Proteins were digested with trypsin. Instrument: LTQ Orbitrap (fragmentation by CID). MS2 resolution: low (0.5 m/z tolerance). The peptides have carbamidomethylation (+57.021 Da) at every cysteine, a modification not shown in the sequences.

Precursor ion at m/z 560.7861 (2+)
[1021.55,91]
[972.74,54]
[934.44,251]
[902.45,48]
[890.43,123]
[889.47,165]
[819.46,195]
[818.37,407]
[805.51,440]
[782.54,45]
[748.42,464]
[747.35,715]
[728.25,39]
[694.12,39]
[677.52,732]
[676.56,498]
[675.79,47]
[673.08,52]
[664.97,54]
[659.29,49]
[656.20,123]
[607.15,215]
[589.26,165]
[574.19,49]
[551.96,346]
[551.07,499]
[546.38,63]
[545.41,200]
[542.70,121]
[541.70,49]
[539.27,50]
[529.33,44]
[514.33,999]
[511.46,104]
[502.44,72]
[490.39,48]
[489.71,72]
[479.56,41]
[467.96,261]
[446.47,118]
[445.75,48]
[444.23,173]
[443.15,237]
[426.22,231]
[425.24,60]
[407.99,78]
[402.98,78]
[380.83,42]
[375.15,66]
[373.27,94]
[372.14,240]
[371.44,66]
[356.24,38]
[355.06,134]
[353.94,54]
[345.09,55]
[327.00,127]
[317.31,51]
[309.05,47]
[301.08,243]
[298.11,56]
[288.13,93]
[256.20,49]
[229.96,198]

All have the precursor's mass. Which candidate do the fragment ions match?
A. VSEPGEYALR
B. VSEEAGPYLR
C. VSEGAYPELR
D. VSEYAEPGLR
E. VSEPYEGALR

Selected: C, VSEGAYPELR.

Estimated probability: 99%
Fragment ions: 514.33 [y4]; 677.52 [y5]; 748.42 [y6]; 805.51 [y7]; 934.44 [y8]; 467.96 [y8++]; 1021.55 [y9]; 511.46 [y9++]; 444.23 [b5]; 607.15 [b6]; 659.29 [y5-H2O]; 298.11 [b3-H2O]; 355.06 [b4-H2O]; 426.22 [b5-H2O]; 589.26 [b6-H2O]; 288.13 [a3 or y2]; 356.24 [b4-H2O isotope]